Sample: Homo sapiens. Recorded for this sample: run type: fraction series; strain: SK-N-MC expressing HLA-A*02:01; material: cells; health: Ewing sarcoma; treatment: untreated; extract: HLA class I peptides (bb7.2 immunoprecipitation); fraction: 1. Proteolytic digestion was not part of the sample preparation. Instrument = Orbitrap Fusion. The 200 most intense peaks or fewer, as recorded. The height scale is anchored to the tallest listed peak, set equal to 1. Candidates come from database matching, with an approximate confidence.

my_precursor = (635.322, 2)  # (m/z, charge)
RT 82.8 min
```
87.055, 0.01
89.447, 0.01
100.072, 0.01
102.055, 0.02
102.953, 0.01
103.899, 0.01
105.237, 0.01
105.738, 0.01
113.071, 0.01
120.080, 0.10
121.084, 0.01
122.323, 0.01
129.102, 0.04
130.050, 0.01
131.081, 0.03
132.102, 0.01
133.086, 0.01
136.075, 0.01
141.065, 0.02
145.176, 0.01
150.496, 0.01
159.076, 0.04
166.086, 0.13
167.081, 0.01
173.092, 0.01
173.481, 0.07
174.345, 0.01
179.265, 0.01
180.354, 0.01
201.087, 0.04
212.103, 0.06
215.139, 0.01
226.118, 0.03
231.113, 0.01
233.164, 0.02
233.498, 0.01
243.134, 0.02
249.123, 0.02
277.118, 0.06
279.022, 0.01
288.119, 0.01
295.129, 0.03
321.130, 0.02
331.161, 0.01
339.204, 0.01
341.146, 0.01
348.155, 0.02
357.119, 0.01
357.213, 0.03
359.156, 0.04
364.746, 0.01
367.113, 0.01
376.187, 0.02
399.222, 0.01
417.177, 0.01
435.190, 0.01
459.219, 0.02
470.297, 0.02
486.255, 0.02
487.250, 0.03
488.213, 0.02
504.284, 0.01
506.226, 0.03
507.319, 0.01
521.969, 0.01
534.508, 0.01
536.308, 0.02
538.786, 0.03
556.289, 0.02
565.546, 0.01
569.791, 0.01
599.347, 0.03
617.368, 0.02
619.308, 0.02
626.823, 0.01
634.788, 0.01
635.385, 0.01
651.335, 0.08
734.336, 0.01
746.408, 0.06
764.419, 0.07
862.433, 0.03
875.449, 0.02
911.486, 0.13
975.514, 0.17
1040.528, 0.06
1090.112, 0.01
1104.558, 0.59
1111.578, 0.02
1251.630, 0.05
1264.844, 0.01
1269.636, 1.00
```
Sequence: ASAEFIDKLEF
Match probability: 0.99
Modified residues: none
Formula: C59H88N12O19
Calculated monoisotopic mass: 1268.6289 Da
Explained intensity: 81%
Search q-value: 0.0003
Neutral mass: 1268.629 Da
Peak assignments: 166.09 = y1, 295.13 = y2, 536.31 = y4, 651.34 = y5, 764.42 = y6, 911.49 = y7, 1040.53 = y8, 556.29 = y9++, 159.08 = b2, 359.16 = b4, 506.23 = b5, 619.31 = b6, 734.34 = b7, 862.43 = b8, 975.51 = b9, 1104.56 = b10, 277.12 = y2-H2O, 746.41 = y6-H2O, 141.07 = b2-H2O, 212.10 = b3-H2O, 341.15 = b4-H2O, 488.21 = b5-H2O, 131.08 = a2, 331.16 = a4, 1269.64 = parent, 173.09 = int AE-CO, 201.09 = int AE, 215.14 = int LE-CO, 243.13 = int LE, 288.12 = int SAE, 348.16 = int AEF, 357.21 = int IDK, 376.19 = int FID, 435.19 = int SAEF, 470.30 = int IDKL, 486.26 = int DKLE, 504.28 = int FIDK, 102.06 = E immonium, 120.08 = F immonium, 121.08 = F immonium iso1